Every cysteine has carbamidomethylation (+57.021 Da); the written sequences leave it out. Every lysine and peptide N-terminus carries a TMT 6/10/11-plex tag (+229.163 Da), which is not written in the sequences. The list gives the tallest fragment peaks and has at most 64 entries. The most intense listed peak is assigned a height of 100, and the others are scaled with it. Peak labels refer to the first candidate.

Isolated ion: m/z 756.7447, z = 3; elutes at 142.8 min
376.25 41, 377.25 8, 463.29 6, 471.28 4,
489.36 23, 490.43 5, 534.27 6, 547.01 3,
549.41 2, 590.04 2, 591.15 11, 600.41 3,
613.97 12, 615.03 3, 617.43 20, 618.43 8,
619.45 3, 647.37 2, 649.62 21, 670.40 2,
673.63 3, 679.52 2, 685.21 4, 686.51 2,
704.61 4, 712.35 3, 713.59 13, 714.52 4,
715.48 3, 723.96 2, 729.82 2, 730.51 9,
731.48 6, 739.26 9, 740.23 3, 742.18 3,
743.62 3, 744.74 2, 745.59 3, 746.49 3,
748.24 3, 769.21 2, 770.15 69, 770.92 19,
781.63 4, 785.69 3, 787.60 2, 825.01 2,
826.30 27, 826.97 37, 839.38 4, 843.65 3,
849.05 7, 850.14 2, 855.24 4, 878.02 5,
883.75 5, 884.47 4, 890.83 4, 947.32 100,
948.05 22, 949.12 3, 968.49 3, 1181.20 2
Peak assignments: 376.25 is y1 | 489.36 is y2 | 617.43 is y3 | 730.51 is y4 | 843.65 is y5 | 839.38 is b5 | 968.49 is b6 | 613.97 is b8^2+ | 649.62 is b9^2+ | 713.59 is b10^2+ | 770.15 is b11^2+ | 826.30 is b12^2+ | 947.32 is b14^2+ | 600.41 is y3-NH3 | 377.25 is y1 13C | 490.43 is y2 13C | 618.43 is y3 13C
Ranking: {"VDM[Oxidation]TFEEEAQLLQLK": "very high, 99%"}
Monoisotopic mass: 2267.2125 Da; Mass error: -0.1 ppm; Share of listed intensity explained: 61%; Bonds covered: 9 of 14; Organism: Homo sapiens; Measured neutral mass: 2267.212 Da

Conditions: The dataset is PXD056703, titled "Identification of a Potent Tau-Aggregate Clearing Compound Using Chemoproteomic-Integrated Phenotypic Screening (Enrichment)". Source species: Homo sapiens. Recorded for this sample: strain: SH-SY5Y; material: cell lysate; extract: streptavidin enrichment of probe-labelled proteins. The protein sample was treated with trypsin for digestion. Acquisition details: instrument Orbitrap Fusion Lumos, fragmentation CID. Low-resolution MS/MS; allow 0.5 m/z on fragment masses.